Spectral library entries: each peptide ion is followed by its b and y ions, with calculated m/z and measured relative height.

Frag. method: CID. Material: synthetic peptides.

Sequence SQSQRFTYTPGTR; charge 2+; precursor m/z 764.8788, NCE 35
> [734.36, 100] b6
> [1099.52, 98] b9
> [942.47, 69] y8
> [430.24, 65] y4
> [795.40, 45] y7
> [531.29, 32] y5
> [998.47, 31] b8
> [694.35, 30] y6
> [587.29, 27] b5
> [1354.64, 25] b12
> [613.82, 15] y10++
> [657.33, 13] y11++
> [835.41, 13] b7
> [1253.59, 12] b11
> [431.19, 11] b4
> [549.79, 8] y9++
> [550.26, 8] b9++
> [721.36, 8] y12++
> [216.10, 4] b2
> [627.30, 4] b11++
> [303.13, 3] b3
> [276.17, 2] y2
> [333.19, 2] y3
> [598.79, 1] b10++
> [1098.57, 1] y9
> [499.74, 1] b8++
> [418.21, 1] b7++
> [1196.57, 1] b10
> [398.20, 1] y7++
> [1226.63, 1] y10
> [1313.66, 1] y11

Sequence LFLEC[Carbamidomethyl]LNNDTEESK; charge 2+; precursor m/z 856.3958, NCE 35
> [936.39, 100] y8
> [1209.51, 86] y10
> [1049.47, 49] y9
> [1338.55, 46] y11
> [822.35, 41] y7
> [726.32, 40] y12++
> [708.30, 32] y6
> [776.40, 27] b6
> [593.28, 22] y5
> [1451.63, 20] y12
> [605.26, 16] y10++
> [663.32, 15] b5
> [1478.65, 14] b12
> [503.29, 14] b4
> [1119.51, 13] b9
> [261.16, 12] b2
> [1349.60, 11] b11
> [492.23, 10] y4
> [890.44, 10] b7
> [363.19, 9] y3
> [374.24, 9] b3
> [799.85, 8] y13++
> [1004.49, 8] b8
> [1220.56, 7] b10
> [1565.68, 5] b13
> [669.78, 5] y11++
> [525.24, 1] y9++
> [1598.70, 1] y13
> [468.70, 1] y8++
> [411.68, 1] y7++

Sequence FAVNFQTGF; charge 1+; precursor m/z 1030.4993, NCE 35
> [865.42, 100] b8
> [707.35, 97] b6
> [808.40, 90] b7
> [579.29, 56] b5
> [812.39, 50] y7
> [713.33, 45] y6
> [599.28, 35] y5
> [452.21, 30] y4
> [432.22, 15] b4
> [883.43, 11] y8
> [324.16, 2] y3
> [318.18, 1] b3

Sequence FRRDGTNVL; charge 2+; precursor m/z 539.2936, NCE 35
> [424.21, 100] b7++
> [473.75, 72] b8++
> [288.16, 45] b4++
> [465.76, 43] y8++
> [575.30, 35] b4
> [774.41, 22] y7
> [503.28, 12] y5
> [304.18, 12] b2
> [231.17, 11] y2
> [345.21, 7] y3
> [367.19, 5] b6++
> [930.51, 5] y8
> [632.33, 3] b5
> [946.49, 2] b8
> [733.37, 1] b6
> [847.42, 1] b7
> [618.31, 1] y6

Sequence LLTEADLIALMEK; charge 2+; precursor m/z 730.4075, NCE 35
> [617.32, 100] y11++
> [591.32, 96] y5
> [1233.64, 82] y11
> [520.28, 76] y4
> [704.40, 69] y6
> [1003.55, 58] y9
> [407.20, 53] y3
> [932.51, 49] y8
> [869.50, 40] b8
> [940.53, 40] b9
> [1132.59, 35] y10
> [1053.62, 34] b10
> [227.18, 28] b2
> [756.41, 26] b7
> [643.33, 24] b6
> [817.49, 24] y7
> [528.30, 16] b5
> [1313.70, 14] b12
> [1184.66, 12] b11
> [457.27, 12] b4
> [276.16, 11] y2
> [328.22, 9] b3
> [502.28, 7] y9++
> [409.25, 4] y7++
> [1346.72, 3] y12

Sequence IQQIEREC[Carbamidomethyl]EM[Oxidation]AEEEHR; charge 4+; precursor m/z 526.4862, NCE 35
> [663.95, 100] y15+++
> [242.15, 53] b2
> [540.88, 27] y12+++
> [570.26, 23] y4
> [497.87, 21] y11+++
> [445.84, 19] y10+++
> [702.82, 14] b11++
> [667.30, 14] b10++
> [370.21, 12] b3
> [441.22, 11] y3
> [810.82, 11] y12++
> [483.29, 10] b4
> [668.25, 9] y10++
> [312.18, 9] y2
> [699.31, 9] y5
> [770.34, 7] y6
> [767.34, 7] b12++
> [603.73, 7] y9++
> [459.19, 7] y7++
> [285.64, 6] y4++
> [385.68, 6] y6++
> [746.30, 5] y11++
> [593.78, 4] b9++
> [867.36, 4] y13++
> [612.34, 3] b5
> [768.44, 3] b6
> [384.72, 3] b6++
> [621.26, 3] y14+++
> [831.86, 3] b13++
> [402.82, 3] y9+++
> [175.12, 3] y1
> [350.16, 3] y5++
> [896.38, 2] b14++
> [897.48, 2] b7
> [257.45, 2] y6+++
> [221.11, 2] y3++
> [917.38, 1] y7
> [449.24, 1] b7++
> [156.59, 1] y2++
> [529.26, 1] b8++
> [349.48, 1] y8+++
> [1057.51, 1] b8
> [1046.42, 1] y8
> [1186.55, 1] b9
> [1404.62, 1] b11
> [995.42, 1] y15++
> [1533.67, 1] b12
> [147.75, 1] y3+++

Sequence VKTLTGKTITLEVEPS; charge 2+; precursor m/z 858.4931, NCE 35
> [757.45, 100] b14++
> [1513.88, 33] b14
> [1384.84, 16] b13
> [1156.73, 16] b11
> [692.92, 14] b13++
> [805.97, 11] b15++
> [1285.77, 10] b12
> [942.60, 8] b9
> [643.39, 7] b12++
> [829.51, 5] b8
> [1043.65, 4] b10
> [728.47, 3] b7
> [543.35, 3] b5
> [1274.68, 2] y12
> [560.26, 2] y5
> [1173.64, 2] y11
> [774.39, 2] y7
> [1488.82, 2] y14
> [332.15, 2] y3
> [673.34, 2] y6
> [600.37, 2] b6
> [744.91, 1] y14++
> [1387.77, 1] y13
> [442.30, 1] b4
> [578.87, 1] b11++
> [1116.61, 1] y10
> [808.96, 1] y15++
> [431.21, 1] y4
> [522.33, 1] b10++
> [587.32, 1] y11++
> [415.26, 1] b8++
> [329.22, 1] b3
> [887.47, 1] y8
> [988.52, 1] y9
> [1610.94, 1] b15

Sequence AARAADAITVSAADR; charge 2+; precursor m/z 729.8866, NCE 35
> [903.49, 100] y9
> [556.28, 83] b6
> [1284.65, 31] b14
> [1160.59, 13] y12
> [1018.52, 9] y10
> [719.37, 9] y7
> [832.45, 9] y8
> [519.25, 7] y5
> [940.52, 7] b10
> [1089.55, 7] y11
> [299.18, 5] b3
> [740.40, 5] b8
> [658.85, 4] y13++
> [618.32, 4] y6
> [360.19, 4] y7++
> [627.32, 4] b7
> [841.45, 4] b9
> [1098.59, 3] b12
> [1027.55, 3] b11
> [441.26, 3] b5
> [1169.63, 3] b13
> [370.22, 2] b4
> [694.37, 2] y14++
> [361.18, 2] y3
> [432.22, 1] y4
> [452.25, 1] y9++
> [545.28, 1] y11++
> [585.32, 1] b13++
> [421.23, 1] b9++
> [290.15, 1] y2
> [514.28, 1] b11++
> [642.83, 1] b14++
> [314.16, 1] b7++

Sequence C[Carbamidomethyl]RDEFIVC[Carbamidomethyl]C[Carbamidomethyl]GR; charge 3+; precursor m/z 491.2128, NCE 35
> [460.72, 100] b7++
> [552.20, 66] y4
> [411.18, 57] b6++
> [651.27, 48] y5
> [326.14, 41] y5++
> [821.36, 30] b6
> [656.30, 29] y10++
> [708.28, 28] b5
> [620.75, 19] b9++
> [392.17, 19] y3
> [276.60, 16] y4++
> [540.73, 13] b8++
> [382.68, 11] y6++
> [649.26, 10] b10++
> [456.21, 8] y7++
> [354.64, 7] b5++
> [175.12, 7] y1
> [232.14, 6] y2
> [432.17, 5] b3
> [764.35, 4] y6
> [317.14, 4] b2
> [520.74, 4] y8++
> [920.43, 3] b7
> [216.59, 2] b3++
> [159.07, 2] b2++
> [561.21, 2] b4
> [196.59, 1] y3++
> [281.11, 1] b4++
> [911.42, 1] y7
> [1080.46, 1] b8

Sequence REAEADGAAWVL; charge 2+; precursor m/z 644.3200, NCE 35
> [578.77, 100] b11++
> [529.24, 34] b10++
> [1057.47, 18] b10
> [871.39, 9] b9
> [616.35, 6] y6
> [231.17, 5] y2
> [800.35, 5] b8
> [417.25, 3] y3
> [488.29, 2] y4
> [286.15, 2] b2
> [357.19, 2] b3
> [672.29, 2] b6
> [486.23, 2] b4
> [557.27, 1] b5
> [1156.54, 1] b11
> [731.37, 1] y7
> [729.32, 1] b7
> [436.20, 1] b9++
> [802.41, 1] y8
> [559.32, 1] y5
> [931.45, 1] y9
> [365.16, 1] b7++
> [1002.49, 1] y10

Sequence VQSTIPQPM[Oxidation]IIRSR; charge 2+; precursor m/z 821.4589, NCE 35
> [771.92, 100] y13++
> [1113.62, 88] y9
> [613.86, 73] y10++
> [754.41, 59] b7
> [707.90, 54] y12++
> [529.30, 49] b5
> [888.51, 47] y7
> [557.31, 45] y9++
> [1467.80, 42] b13
> [416.21, 40] b4
> [1226.70, 36] y10
> [664.38, 36] y11++
> [734.40, 34] b13++
> [418.25, 21] y3
> [531.34, 21] y4
> [262.15, 17] y2
> [626.35, 17] b6
> [315.17, 16] b3
> [851.46, 15] b8
> [1016.57, 10] y8
> [998.50, 8] b9
> [1380.77, 7] b12
> [1327.75, 7] y11
> [1414.78, 6] y12
> [1224.67, 4] b11
> [1111.58, 3] b10